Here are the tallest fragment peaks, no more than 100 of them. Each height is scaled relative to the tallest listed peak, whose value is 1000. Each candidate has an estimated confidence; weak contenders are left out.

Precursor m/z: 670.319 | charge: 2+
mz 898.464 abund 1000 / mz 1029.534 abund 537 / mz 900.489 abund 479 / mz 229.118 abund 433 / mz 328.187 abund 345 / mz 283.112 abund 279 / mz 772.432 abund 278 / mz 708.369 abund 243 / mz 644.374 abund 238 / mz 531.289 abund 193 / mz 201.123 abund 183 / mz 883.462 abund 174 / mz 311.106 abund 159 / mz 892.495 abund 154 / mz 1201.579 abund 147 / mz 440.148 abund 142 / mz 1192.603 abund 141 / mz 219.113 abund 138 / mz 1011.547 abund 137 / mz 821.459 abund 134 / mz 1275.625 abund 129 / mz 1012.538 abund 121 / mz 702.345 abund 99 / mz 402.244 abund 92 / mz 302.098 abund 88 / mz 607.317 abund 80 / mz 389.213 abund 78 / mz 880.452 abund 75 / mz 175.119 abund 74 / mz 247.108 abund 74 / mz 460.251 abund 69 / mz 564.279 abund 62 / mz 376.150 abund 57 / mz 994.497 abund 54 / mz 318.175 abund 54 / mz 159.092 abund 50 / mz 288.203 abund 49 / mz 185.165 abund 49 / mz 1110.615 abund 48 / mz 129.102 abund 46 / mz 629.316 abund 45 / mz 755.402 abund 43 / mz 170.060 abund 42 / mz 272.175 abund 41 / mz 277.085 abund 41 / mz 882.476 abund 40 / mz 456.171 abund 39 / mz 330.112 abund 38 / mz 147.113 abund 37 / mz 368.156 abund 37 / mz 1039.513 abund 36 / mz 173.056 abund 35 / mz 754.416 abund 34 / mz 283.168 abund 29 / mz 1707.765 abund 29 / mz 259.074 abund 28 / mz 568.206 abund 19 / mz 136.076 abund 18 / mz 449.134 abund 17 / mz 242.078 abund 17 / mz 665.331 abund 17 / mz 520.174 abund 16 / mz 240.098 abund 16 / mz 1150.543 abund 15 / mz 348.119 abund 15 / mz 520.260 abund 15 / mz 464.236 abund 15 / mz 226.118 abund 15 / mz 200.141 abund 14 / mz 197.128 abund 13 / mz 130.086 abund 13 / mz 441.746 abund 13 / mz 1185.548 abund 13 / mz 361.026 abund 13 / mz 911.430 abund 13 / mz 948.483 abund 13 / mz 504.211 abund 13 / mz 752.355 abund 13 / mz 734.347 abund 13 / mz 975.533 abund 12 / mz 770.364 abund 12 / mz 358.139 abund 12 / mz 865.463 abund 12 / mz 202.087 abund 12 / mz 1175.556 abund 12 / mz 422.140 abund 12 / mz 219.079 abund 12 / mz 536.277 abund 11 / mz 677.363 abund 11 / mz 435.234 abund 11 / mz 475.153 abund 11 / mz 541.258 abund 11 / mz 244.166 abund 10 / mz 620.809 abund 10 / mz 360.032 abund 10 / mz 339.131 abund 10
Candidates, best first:
1. M[+15.9949]YEQQLENLR 99%
Explained intensity: 39%
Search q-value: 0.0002
Precursor neutral mass: 1338.623 Da
Peak labels:
imm Y: 136.076
y1+: 175.119
b2-CH4SO+: 247.108
a2+: 283.112
y2+: 288.203
b2+: 311.106
b3-CH4SO+: 376.150
y3+: 402.244
b3-H2O+: 422.140
b3+: 440.148
y7-H2O++: 441.746
b4-CH4SO+: 504.211
y4+: 531.289
b4+: 568.206
y5+: 644.374
y6-H2O+: 754.416
y6-NH3+: 755.402
y6+: 772.432
y7-H2O+: 882.476
y7-NH3+: 883.462
y7+: 900.489
y8+: 1029.534
y9-NH3+: 1175.556
y9+: 1192.603

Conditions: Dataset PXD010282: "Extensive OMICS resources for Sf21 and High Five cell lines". The study's record names Spodoptera frugiperda and Trichoplusia ni. The sample: strain: High Five; material: cells; extract: tryptic peptides, high pH reversed-phase prefractionated; method: MaxQuant Andromeda peak list, HCD FTMS. Protein cleavage by trypsin. Processing: isotope clusters collapsed and converted to charge 1; other peaks left as measured.